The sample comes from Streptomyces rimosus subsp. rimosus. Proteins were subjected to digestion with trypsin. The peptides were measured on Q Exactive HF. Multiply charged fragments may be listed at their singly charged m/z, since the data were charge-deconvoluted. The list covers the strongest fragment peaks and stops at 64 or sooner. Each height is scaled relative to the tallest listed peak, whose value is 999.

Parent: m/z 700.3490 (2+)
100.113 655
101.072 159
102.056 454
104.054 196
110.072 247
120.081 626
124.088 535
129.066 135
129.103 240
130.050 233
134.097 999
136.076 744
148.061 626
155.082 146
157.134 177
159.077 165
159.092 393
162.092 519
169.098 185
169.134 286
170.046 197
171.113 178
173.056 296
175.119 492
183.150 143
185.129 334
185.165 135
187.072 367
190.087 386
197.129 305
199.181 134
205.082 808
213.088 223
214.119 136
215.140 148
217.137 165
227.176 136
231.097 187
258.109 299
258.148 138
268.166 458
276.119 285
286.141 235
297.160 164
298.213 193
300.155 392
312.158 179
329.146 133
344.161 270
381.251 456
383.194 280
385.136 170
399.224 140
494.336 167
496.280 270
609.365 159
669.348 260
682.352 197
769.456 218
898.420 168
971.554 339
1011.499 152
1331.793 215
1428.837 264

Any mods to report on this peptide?
None to report.

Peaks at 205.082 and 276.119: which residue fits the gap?
The gap amounts to 71.037; the matching residue is alanine (A) at residue mass 71.037.

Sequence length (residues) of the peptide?
14 residues long.

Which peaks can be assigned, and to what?
| m/z | ion |
|---|---|
| 148.061 | y1 |
| 205.082 | y2 |
| 276.119 | y3 |
| 769.456 | y8 |
| 173.056 | b2 |
| 898.420 | b9 |
| 1011.499 | b10 |
| 130.050 | y1-H2O |
| 187.072 | y2-H2O |
| 258.109 | y3-H2O |
| 385.136 | b4-H2O |
| 102.056 | immonium E |

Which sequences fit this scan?
GDETLDPVALLAGE
Match confidence: 99%

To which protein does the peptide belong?
Alkyl hydroperoxide reductase subunit C (SRIMR7_14270, A0ABY3YZ96), residues 171 to 184.

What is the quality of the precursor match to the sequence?
Since the calculated m/z is 700.3512, the error works out to -3.1 ppm.

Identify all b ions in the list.
b2, b9 and b10.